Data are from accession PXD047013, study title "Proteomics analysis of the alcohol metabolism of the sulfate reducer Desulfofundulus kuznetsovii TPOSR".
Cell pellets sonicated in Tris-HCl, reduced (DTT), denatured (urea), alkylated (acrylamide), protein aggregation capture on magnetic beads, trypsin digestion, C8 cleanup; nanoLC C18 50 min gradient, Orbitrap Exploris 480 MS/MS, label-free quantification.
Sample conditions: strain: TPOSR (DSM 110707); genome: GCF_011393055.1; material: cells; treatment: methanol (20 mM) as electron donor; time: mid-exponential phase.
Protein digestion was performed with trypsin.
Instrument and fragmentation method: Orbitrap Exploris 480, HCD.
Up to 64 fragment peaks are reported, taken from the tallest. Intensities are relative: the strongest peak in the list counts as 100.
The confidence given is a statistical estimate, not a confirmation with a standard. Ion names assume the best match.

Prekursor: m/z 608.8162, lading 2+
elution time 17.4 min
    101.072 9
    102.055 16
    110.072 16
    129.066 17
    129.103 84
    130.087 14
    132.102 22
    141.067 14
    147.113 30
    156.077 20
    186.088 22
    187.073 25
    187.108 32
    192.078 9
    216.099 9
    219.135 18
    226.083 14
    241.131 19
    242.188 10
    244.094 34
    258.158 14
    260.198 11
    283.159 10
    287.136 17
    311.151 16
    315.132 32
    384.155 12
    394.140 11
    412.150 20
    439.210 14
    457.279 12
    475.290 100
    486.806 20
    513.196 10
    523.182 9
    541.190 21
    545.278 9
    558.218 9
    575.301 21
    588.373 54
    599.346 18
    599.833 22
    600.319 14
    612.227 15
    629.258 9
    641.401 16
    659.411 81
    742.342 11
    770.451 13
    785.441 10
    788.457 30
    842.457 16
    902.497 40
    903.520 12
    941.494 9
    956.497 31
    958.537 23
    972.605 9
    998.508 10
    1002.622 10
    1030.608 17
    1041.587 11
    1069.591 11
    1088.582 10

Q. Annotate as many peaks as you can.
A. 132.102 is y1 +L | 219.135 is y2 +S | 475.290 is y5 +KAG | 588.373 is y6 +I | 659.411 is y7 +A | 788.457 is y8 +E | 902.497 is y9 +N | 129.066 is b2 +AG | 186.088 is b3 +G | 315.132 is b4 +E | 558.218 is b6 +NE | 629.258 is b7 +A | 742.342 is b8 +I | 457.279 is y5-H2O | 641.401 is y7-H2O | 770.451 is y8-H2O | 412.150 is b5-NH3 | 541.190 is b6-NH3 | 612.227 is b7-NH3 | 101.072 is a2 | 287.136 is a4 | 187.073 is internal GE | 216.099 is internal AGS | 226.083 is internal EN-H2O | 242.188 is internal IK | 244.094 is internal EN | 102.055 is imm. E

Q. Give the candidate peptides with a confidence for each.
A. AGGENEAIKAGSL (99%)